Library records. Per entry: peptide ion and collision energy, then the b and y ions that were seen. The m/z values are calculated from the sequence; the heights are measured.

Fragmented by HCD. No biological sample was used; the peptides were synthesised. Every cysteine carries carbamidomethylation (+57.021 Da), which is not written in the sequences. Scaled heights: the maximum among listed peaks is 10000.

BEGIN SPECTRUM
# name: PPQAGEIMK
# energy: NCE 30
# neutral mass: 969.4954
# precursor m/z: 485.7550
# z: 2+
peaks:
147.113 : 3528 y1
195.113 : 406 b2
278.153 : 2175 y2
323.171 : 742 b3
388.702 : 82 y7^2+
391.237 : 715 y3
394.208 : 445 b4
437.229 : 10000 y8^2+
451.230 : 228 b5
520.280 : 79 y4
577.301 : 651 y5
580.273 : 3560 b6
648.339 : 2285 y6
693.357 : 3938 b7
776.397 : 1487 y7
824.397 : 1337 b8
873.450 : 4653 y8
END SPECTRUM

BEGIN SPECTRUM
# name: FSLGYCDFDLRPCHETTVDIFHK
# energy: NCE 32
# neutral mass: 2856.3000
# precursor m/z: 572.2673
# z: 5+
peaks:
147.113 : 3159 y1
216.124 : 378 y3^2+
235.108 : 10000 b2
272.666 : 1477 y4^2+
284.172 : 6973 y2
330.179 : 3279 y5^2+
348.192 : 252 b3
379.713 : 528 y6^2+
405.213 : 2216 b4
430.237 : 406 y7^2+
431.240 : 6128 y3
480.761 : 740 y8^2+
544.324 : 4512 y4
547.272 : 509 y13^3+
568.277 : 1270 b5
584.966 : 3958 y14^3+
613.812 : 896 y10^2+
623.309 : 1979 y15^3+
659.351 : 5737 y5
672.332 : 2247 y16^3+
710.674 : 3799 y17^3+
736.337 : 1813 b12^2+
742.354 : 1504 y12^2+
764.018 : 7056 y18^3+
818.372 : 1110 y19^3+
820.404 : 1167 y13^2+
837.379 : 2395 y20^3+
843.334 : 540 b7
859.467 : 2671 y7
876.946 : 3010 y14^2+
904.405 : 748 b22^3+
934.460 : 1790 y15^2+
960.515 : 3999 y8
1007.994 : 1840 y16^2+
1065.507 : 1924 y17^2+
1089.557 : 916 y9
1145.523 : 1439 y18^2+
END SPECTRUM

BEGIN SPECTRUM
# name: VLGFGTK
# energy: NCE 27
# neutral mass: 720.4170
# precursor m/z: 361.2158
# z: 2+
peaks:
147.113 : 588 y1
213.160 : 1265 b2
226.629 : 12 y4^2+
248.160 : 690 y2
270.181 : 106 b3
305.182 : 1501 y3
311.682 : 157 y6^2+
452.250 : 701 y4
509.272 : 10000 y5
622.356 : 4656 y6
END SPECTRUM

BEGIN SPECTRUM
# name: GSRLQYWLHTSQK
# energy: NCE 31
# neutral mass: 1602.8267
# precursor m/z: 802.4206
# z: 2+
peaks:
145.061 : 237 b2
147.113 : 1266 y1
275.171 : 1914 y2
301.162 : 1177 b3
362.203 : 6191 y3
414.246 : 559 b4
446.227 : 759 b7^2+
463.251 : 8018 y4
502.769 : 445 b8^2+
542.305 : 1862 b5
571.299 : 3401 b9^2+
600.310 : 6206 y5
621.823 : 2974 b10^2+
652.343 : 316 y10^2+
665.339 : 2336 b11^2+
705.368 : 1954 b6
713.394 : 2322 y6
729.368 : 4685 b12^2+
891.447 : 4028 b7
899.473 : 1250 y7
1004.531 : 10000 b8
1062.537 : 1092 y8
1141.590 : 4585 b9
1242.638 : 1333 b10
1303.679 : 390 y10
1329.670 : 1081 b11
1457.728 : 410 b12
END SPECTRUM

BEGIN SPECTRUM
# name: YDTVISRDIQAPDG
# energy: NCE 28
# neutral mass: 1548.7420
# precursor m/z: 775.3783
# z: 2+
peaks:
191.066 : 243 y2
279.098 : 800 b2
288.119 : 10000 y3
359.156 : 2964 y4
380.145 : 860 b3
479.214 : 338 b4
487.215 : 173 y5
596.304 : 371 b10^2+
631.822 : 152 b11^2+
871.427 : 323 y8
950.458 : 620 b8
958.459 : 1298 y9
1063.542 : 1151 b9
1071.543 : 1639 y10
1170.611 : 281 y11
1191.600 : 2964 b10
1262.638 : 6152 b11
1271.659 : 353 y12
1386.686 : 158 y13
END SPECTRUM